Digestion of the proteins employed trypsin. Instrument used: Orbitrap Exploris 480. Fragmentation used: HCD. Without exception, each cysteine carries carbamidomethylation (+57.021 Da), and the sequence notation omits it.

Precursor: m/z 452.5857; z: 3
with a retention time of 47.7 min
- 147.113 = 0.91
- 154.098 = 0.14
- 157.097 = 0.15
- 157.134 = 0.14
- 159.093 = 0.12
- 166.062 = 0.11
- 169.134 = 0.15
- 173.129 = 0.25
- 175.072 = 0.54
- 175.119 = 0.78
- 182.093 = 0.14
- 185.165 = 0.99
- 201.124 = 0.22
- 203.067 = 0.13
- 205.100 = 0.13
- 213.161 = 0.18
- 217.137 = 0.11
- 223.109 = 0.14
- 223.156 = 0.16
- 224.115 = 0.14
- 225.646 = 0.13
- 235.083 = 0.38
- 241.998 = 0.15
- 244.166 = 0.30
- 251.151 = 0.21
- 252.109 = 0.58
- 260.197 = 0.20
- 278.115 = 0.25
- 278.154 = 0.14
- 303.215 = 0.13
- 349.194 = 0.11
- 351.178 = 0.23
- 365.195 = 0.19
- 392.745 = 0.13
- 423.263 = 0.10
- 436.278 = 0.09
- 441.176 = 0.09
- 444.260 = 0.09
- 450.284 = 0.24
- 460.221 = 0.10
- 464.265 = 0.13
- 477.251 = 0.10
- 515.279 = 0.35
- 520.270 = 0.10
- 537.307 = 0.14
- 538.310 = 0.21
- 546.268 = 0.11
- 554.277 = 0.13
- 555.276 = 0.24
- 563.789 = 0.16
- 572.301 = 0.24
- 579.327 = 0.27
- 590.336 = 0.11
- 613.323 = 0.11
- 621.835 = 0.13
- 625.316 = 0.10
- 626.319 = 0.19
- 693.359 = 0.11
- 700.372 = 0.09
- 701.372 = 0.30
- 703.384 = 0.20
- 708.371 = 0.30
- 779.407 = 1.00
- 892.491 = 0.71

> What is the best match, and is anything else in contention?
LVNHLAEEFKR
Confidence in the match: 0.99

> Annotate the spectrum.
m/z 175.12: y1
m/z 185.17: a2
m/z 213.16: b2
m/z 225.65: y3^2+
m/z 303.22: y2
m/z 351.18: int(VNH)
m/z 365.20: int(NHL)
m/z 450.28: y3
m/z 464.27: b4
m/z 515.28: y8^2+
m/z 563.79: y9-17^2+
m/z 572.30: y9^2+
m/z 579.33: y4
m/z 613.32: y10-17^2+
m/z 621.84: y10^2+
m/z 708.37: y5
m/z 779.41: y6
m/z 892.49: y7

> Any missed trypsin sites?
Missed cleavages: 1; C-terminal to K10.

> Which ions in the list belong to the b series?
b2 and b4.